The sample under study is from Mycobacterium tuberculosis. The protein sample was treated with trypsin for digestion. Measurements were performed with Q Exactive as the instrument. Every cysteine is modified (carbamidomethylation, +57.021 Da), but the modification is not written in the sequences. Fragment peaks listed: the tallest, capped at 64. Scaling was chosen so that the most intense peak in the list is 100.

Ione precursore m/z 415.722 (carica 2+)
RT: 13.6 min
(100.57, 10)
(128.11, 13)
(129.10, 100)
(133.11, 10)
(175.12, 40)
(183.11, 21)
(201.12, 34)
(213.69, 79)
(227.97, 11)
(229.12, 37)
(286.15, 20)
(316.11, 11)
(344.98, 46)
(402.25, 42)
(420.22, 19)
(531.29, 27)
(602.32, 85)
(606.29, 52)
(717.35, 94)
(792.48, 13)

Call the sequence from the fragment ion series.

The precursor at m/z 415.722, charge 2+, has a neutral mass of 829.429 Da.

The y ladder begins at 19.018 (water plus a proton) and is read from the C-terminus:
y1 175.12: +156.10 = R
y3 402.25: +227.13 = possibly A + R, or L/I + N, or Q + V (order not shown)
y4 531.29: +129.04 = E
y5 602.32: +71.03 = A
y6 717.35: +115.03 = D
Going from the last y ion to the whole peptide (MH+): 113.09 = L/I

So far the sequence reads LDAE<227.13>R, with masses in place of the unread parts. Each L may be isoleucine.

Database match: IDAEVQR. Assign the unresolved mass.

VQ weighs 227.127, for the gap of 227.13.
Peptide mass: 829.429 Da (calculated).

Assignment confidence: 0.99
Fragment ions: 175.12 is y1 +R; 402.25 is y3 +VQ; 531.29 is y4 +E; 602.32 is y5 +A; 717.35 is y6 +D; 229.12 is b2 +ID; 286.15 is y2-NH3; 201.12 is a2; 316.11 is int(DAE)